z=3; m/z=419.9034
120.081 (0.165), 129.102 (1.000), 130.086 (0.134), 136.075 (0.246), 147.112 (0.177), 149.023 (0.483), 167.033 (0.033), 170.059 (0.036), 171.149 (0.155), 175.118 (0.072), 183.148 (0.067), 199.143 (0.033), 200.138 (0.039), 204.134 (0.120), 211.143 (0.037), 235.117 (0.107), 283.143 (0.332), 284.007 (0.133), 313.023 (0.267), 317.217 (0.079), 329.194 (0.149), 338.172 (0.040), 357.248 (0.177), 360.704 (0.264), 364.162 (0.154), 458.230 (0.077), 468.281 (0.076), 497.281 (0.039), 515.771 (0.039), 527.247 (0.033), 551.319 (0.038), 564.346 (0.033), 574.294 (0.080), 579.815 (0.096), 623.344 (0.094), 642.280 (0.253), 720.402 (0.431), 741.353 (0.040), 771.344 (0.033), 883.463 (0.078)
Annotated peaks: [(129.10, "y1-H2O"), (720.40, "y6"), (360.70, "y6^2"), (136.08, "Imm-Y"), (147.11, "y1"), (357.25, "y3"), (120.08, "Imm-F"), (364.16, "int(PHE)"), (130.09, "y1-NH3"), (579.82, "y9^2"), (623.34, "y5"), (574.29, "int(PHEPL)"), (883.46, "y7"), (468.28, "y4-H2O"), (515.77, "y8^2"), (211.14, "b2-NH3")]
Best hit: VKFYPHEPLK [99%]
Formula: C62H92N14O14
Calculated monoisotopic mass: 1256.6917 Da
Precursor error: -2.7 ppm
Explained intensity: 55%
Protein: FERM domain-containing protein 3 (FRMD3, A2A2Y4)
Protein's organism: Homo sapiens
Observed mass: 1256.688 Da

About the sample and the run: Sample species: Homo sapiens. Protein cleavage by trypsin. Fragmented by HCD.